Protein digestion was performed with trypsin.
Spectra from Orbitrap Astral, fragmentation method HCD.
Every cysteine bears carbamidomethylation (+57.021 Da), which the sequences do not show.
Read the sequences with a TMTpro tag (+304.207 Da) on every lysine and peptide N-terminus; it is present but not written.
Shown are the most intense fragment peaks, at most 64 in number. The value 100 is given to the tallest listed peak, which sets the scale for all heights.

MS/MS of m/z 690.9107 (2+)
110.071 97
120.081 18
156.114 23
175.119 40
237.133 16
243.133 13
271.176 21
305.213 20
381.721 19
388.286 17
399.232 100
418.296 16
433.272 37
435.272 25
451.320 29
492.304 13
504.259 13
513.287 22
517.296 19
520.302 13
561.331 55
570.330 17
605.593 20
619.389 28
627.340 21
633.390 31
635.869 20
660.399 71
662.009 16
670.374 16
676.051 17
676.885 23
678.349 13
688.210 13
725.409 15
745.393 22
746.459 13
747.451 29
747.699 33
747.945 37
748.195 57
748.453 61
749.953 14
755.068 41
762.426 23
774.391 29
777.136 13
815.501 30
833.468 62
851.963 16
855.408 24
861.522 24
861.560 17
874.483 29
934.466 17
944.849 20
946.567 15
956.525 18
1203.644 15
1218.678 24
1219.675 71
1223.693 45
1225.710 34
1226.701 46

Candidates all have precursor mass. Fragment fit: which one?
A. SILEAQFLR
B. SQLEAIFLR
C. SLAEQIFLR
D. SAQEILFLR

B fits best. Ion types: b and y; matched: 4 for A, 9 for B, 4 for C and 4 for D.

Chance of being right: 98%
Annotation: y1 175.119, y3 435.272, y5 619.389, y7 861.522, b2 520.302, b3 633.390, b4 762.426, b5 833.468, b6 946.567, y2-NH3 271.176, a2 492.304, imm(F) 120.081, cleaved tag 305.213